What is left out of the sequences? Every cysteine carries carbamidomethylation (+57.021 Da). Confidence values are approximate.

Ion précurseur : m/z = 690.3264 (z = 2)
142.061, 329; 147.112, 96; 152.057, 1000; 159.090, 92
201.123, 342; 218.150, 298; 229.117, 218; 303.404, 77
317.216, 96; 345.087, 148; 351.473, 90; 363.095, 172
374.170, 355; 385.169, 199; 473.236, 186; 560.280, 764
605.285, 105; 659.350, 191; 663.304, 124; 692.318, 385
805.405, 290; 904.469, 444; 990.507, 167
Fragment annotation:
147.112 → y1 +K
605.285 → y7
692.318 → y8 +S
805.405 → y9 +I
904.469 → y10 +V
363.095 → b3 +DSC
345.087 → b3-H2O
Top hit: DSCIVISGESGAGK (highly likely)
Modified residues: only the fixed ones
Elemental formula: C55H94N16O23S
Intensity explained: 27%
Backbone bonds with an ion: 6 of 13
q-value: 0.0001
From protein: Myosin IA (hum-5, G5ECZ0)
Residues: 97-110
Taxon: Caenorhabditis elegans
Precursor neutral mass: 1378.638 Da

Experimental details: organism=Caenorhabditis elegans. Conditions of this sample: material: whole worm lysate, RNA bait pulldown; time: gravid adult; medium: NGM plates with E. coli HB101. The protease here was trypsin. Acquisition instrument: Q Exactive. Fragment peaks have been charge-reduced to 1+ wherever their charge could be determined.